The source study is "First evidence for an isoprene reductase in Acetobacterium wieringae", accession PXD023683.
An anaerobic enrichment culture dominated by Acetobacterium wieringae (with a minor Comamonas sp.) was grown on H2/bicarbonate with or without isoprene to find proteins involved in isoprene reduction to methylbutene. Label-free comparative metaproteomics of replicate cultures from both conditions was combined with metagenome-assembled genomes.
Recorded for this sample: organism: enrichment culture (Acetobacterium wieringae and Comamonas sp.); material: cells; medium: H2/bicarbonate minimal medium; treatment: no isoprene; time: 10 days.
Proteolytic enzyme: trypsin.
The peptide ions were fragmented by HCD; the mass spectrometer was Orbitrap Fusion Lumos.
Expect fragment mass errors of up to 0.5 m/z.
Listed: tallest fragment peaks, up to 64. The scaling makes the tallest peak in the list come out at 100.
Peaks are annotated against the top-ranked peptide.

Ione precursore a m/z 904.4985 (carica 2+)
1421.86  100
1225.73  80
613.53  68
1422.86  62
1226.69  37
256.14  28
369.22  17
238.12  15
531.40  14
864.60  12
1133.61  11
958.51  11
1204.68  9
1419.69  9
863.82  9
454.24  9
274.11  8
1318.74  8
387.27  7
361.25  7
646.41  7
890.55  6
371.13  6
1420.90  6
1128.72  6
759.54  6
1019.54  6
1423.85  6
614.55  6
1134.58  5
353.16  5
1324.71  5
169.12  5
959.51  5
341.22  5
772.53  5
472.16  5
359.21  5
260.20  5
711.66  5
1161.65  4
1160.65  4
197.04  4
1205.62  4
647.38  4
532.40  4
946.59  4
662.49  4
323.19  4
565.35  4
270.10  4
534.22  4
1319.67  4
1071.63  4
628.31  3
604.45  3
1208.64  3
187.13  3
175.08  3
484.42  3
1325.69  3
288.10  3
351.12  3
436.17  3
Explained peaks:
175.08 y1 +R
772.53 y6
958.51 y8 +GE
1071.63 y9 +L
1128.72 y10 +G
1225.73 y11 +P
613.53 y11^2
1324.71 y12 +V
1421.86 y13 +P
484.42 b5
1208.64 y11-17
256.14 b3-18
369.22 b4-18
565.35 b6-18
662.49 b7-18
359.21 a4
274.11 b3 or y2
959.51 y8+i
1226.69 y11+i
1325.69 y12+i
1422.86 y13+i
Best match: ATTIPVPGLGEQQEIVR 0.80 / ATTIPVPGLGEQQEVIR 0.15
The peaks leave doubt about the order of one residue pair.
Measured neutral mass: 1806.982 Da